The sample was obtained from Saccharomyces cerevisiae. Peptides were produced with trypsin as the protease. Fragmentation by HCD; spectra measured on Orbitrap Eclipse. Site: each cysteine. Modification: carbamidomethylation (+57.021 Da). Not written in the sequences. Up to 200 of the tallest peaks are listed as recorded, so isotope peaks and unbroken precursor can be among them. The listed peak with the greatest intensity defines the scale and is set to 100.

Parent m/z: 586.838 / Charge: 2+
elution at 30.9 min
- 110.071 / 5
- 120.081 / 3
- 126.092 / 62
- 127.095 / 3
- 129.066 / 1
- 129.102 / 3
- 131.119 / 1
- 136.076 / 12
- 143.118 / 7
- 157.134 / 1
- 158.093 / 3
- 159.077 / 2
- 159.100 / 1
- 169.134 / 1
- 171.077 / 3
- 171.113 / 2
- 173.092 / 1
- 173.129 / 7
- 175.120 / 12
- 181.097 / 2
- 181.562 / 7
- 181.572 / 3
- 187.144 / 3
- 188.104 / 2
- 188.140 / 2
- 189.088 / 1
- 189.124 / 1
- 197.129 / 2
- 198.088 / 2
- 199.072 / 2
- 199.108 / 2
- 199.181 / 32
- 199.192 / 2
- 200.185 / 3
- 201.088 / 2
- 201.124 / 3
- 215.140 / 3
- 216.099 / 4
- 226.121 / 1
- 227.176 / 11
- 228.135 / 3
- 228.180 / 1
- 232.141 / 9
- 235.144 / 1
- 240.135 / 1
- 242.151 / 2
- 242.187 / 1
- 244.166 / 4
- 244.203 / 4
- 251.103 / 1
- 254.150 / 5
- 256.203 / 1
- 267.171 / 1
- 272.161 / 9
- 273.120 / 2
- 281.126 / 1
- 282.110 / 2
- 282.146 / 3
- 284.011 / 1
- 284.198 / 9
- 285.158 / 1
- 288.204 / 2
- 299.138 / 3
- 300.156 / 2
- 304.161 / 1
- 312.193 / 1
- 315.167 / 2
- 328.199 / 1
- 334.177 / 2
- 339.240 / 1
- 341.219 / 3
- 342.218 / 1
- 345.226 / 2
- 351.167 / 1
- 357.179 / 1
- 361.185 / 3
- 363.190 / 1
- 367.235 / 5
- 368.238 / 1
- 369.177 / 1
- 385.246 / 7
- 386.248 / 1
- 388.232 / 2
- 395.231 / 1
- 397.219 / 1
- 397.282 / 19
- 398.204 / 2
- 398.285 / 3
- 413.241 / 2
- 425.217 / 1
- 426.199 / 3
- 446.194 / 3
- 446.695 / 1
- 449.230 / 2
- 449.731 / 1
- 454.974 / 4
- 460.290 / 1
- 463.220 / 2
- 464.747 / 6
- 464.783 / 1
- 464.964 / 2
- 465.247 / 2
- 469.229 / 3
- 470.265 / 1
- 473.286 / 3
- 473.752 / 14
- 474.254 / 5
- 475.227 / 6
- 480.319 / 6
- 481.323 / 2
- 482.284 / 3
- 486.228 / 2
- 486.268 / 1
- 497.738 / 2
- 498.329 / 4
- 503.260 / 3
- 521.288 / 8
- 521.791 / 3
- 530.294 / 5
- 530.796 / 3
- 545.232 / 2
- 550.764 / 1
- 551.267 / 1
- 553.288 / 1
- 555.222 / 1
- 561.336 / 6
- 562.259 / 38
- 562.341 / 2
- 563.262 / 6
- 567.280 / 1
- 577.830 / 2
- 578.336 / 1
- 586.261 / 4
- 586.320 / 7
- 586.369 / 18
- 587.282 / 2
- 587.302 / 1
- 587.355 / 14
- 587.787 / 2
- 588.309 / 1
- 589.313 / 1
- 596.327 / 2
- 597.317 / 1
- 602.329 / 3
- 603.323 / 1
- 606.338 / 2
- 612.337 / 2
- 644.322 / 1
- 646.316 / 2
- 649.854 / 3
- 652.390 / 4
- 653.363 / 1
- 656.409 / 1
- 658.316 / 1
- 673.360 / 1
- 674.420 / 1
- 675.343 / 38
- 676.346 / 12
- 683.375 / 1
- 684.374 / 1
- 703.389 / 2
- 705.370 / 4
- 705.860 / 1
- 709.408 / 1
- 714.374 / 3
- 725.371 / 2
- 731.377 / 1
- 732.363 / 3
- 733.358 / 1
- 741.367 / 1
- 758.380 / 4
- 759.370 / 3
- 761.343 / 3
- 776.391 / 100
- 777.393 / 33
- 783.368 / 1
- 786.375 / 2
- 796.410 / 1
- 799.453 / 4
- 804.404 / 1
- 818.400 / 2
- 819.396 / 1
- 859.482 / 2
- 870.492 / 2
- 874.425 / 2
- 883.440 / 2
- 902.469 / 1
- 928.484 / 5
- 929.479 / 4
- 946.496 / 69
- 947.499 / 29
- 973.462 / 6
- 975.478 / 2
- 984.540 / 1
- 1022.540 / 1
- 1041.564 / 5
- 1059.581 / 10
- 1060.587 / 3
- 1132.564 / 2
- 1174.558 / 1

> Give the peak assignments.
y1+ +R 175.120 | y2+ +G 232.141 | y3+ +E 361.185 | y4+ +N 475.227 | y5+ +S 562.259 | y6+ +I 675.343 | y7+ +T 776.391 | y8+ +K(+42.01) 946.496 | y8++ 473.752 | y9+ +L 1059.581 | y9++ 530.294 | b2+ +IL 227.176 | b3+ +K(+42.01) 397.282 | b4+ +T 498.329 | y1-NH3+ 158.093 | y5-NH3+ 545.232 | y5-NH3++ 273.120 | y6-NH3+ 658.316 | y7-H2O+ 758.380 | y7-NH3+ 759.370 | y8-H2O+ 928.484 | y8-H2O++ 464.747 | y9-H2O+ 1041.564 | y9-H2O++ 521.288 | b4-H2O+ 480.319 | a2+ 199.181 | parent-H2O++ 577.830 | int IS-CO 173.129 | int TI-CO 187.144 | int TI-H2O 197.129 | int IS 201.124 | int TI 215.140 | int K(+42.01)T-CO 244.166 | int K(+42.01)T-H2O 254.150 | int LK(+42.01)-CO 256.203 | int K(+42.01)T 272.161 | int LK(+42.01) 284.198 | int ISN 315.167 | int LK(+42.01)T-H2O 367.235 | int LK(+42.01)T 385.246 | immonium K(ac)-NH3 126.092 | immonium K(ac) 143.118 | immonium K(ac)-NH3 M+1 127.095 | a2+ M+1 200.185 | b2+ M+1 228.180 | int LK(+42.01)T-H2O M+1 368.238 | int LK(+42.01)T M+1 386.248 | b3+ M+1 398.285 | y8-H2O++ M+1 465.247 | y8++ M+1 474.254 | b4-H2O+ M+1 481.323 | y9-H2O++ M+1 521.791 | y9++ M+1 530.796 | y5+ M+1 563.262 | parent-H2O++ M+1 578.336 | y6+ M+1 676.346 | y7+ M+1 777.393 | y8+ M+1 947.499 | y9+ M+1 1060.587

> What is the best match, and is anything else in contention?
- ILK(+42.01)TISNEGR	0.99

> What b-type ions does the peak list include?
b2, b3 and b4.

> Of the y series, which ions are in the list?
y1, y2, y3, y4, y5, y6, y7, y8 and y9.

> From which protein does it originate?
Gamma-glutamyl phosphate reductase (PRO2, P54885), residues 17 to 26.

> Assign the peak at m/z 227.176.
The signal at m/z 227.176 corresponds to b2+, namely the first 2 residues (IL), charge 1+.